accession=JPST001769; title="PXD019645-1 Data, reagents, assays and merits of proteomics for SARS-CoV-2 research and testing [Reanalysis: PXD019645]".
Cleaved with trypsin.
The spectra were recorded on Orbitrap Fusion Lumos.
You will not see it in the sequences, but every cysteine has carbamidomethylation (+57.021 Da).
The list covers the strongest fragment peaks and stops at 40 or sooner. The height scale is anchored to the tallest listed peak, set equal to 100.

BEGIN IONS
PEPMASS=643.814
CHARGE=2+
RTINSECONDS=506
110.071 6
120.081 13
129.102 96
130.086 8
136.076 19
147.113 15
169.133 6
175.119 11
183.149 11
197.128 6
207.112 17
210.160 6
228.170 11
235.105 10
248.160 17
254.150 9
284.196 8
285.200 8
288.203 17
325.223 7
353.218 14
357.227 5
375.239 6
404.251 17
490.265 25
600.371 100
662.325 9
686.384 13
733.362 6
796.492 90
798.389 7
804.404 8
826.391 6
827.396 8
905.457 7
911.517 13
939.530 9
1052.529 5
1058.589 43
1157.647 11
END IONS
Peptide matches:
  AYFTAANGVMNK - 99%
Mods: none; Elemental formula: C57H87N15O17S; Monoisotopic mass: 1285.6125 Da; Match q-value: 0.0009; Neutral mass: 1285.613 Da; Order taken from the database: A1-Y2, N7-N11
Fragment matches: y1-H2O 129.102; Y immonium 136.076; a2 207.112; y1 147.113; F immonium 120.081; b2 235.105; y6 662.325; y8 804.404; y1-NH3 130.086; y9 905.457; y7 733.362; y10 1052.529